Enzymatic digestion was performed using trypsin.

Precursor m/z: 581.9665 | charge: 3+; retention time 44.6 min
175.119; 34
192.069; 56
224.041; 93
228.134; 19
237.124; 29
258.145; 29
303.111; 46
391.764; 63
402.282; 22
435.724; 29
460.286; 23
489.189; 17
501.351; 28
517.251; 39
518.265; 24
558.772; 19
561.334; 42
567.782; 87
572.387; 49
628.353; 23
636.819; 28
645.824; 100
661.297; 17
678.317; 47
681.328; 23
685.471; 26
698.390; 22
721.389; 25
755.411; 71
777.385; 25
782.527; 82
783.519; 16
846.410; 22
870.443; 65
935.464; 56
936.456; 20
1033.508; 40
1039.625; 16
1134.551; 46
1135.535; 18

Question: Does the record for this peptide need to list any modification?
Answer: Yes, namely propionamide on C1.

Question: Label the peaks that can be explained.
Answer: 782.527 is y7 | 391.764 is y7^2 | 572.387 is y5 | 303.111 is b2 | 175.119 is y1 | 501.351 is y4 | 685.471 is y6 | 721.389 is y13^2 | 628.353 is y12^2 | 402.282 is y3 | 489.189 is b3 | 1039.625 is y10

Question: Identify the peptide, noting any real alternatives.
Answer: C(+71.04)QWSEADAPLAVVKR 99%

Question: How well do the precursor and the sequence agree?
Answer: The theoretical m/z is 581.9664, which gives an error of +0.2 ppm.

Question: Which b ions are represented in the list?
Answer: b2 and b3.

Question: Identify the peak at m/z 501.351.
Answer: mz=501.351; ion=y4; description=the last 4 residues (VVKR), charge 1+

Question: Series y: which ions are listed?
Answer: y1, y3, y4, y5, y6, y7, y10, y12 and y13.